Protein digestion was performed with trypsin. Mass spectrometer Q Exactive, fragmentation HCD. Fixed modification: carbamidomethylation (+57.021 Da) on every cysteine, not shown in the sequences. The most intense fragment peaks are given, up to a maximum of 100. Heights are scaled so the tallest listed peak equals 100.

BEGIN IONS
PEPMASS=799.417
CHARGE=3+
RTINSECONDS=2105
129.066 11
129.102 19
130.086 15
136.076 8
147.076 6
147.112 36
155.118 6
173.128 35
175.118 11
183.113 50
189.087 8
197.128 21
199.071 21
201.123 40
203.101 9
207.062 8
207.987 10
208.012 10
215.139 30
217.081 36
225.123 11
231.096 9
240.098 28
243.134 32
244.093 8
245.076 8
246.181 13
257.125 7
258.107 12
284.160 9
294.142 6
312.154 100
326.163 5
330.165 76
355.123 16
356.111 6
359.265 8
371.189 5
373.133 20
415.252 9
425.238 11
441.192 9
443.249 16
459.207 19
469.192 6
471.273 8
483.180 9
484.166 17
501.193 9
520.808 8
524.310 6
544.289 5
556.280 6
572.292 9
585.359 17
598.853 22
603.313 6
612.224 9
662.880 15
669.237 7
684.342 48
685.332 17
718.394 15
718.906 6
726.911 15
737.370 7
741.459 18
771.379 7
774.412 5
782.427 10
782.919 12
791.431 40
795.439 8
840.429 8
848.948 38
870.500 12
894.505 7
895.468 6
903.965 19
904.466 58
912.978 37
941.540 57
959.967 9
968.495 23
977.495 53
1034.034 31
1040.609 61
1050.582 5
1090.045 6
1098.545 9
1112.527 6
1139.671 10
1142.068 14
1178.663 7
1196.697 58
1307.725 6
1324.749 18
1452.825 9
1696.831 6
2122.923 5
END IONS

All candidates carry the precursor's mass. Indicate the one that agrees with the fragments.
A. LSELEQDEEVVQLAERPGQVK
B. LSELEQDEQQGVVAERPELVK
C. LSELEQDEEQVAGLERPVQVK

(B)

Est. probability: 99%
Peak labels: y(1)-H2O (129.10) | y(1)-NH3 (130.09) | y(1) (147.11) | a(2) (173.13) | b(2)-H2O (183.11) | int SE-CO (189.09) | int SE-H2O (199.07) | b(2) (201.12) | int EL-CO (215.14) | int SE (217.08) | int EL-H2O (225.12) | int EQ-H2O (240.10) | int EL (243.13) | int QD (244.09) | int DE (245.08) | y(2) (246.18) | int QQ (257.13) | int EQ (258.11) | b(3)-H2O (312.15) | b(3) (330.17) | int EQD-H2O (355.12) | y(3) (359.27) | int LEQ (371.19) | int EQD (373.13) | a(4) (415.25) | b(4)-H2O (425.24) | b(4) (443.25) | int SELE (459.21) | y(8) 2+ (471.27) | int QDEQ (501.19) | y(9) 2+ (520.81) | b(5) (572.29) | y(5) (585.36) | y(11) 2+ (598.85) | y(12) 2+ (662.88) | y(13)-NH3 2+ (718.39) | y(13) 2+ (726.91) | y(6) (741.46) | y(14)-H2O 2+ (782.43) | y(14)-NH3 2+ (782.92) | y(14) 2+ (791.43) | y(15)-NH3 2+ (840.43) | y(15) 2+ (848.95) | y(7) (870.50) | y(16)-H2O 2+ (903.97) | y(16)-NH3 2+ (904.47) | y(16) 2+ (912.98) | y(8) (941.54) | y(17)-H2O 2+ (968.50) | y(17) 2+ (977.50) | y(18) 2+ (1034.03) | y(9) (1040.61) | y(19)-NH3 2+ (1090.05) | y(10) (1139.67) | y(20) 2+ (1142.07) | y(11) (1196.70) | y(12)-NH3 (1307.73) | y(12) (1324.75) | y(13) (1452.83)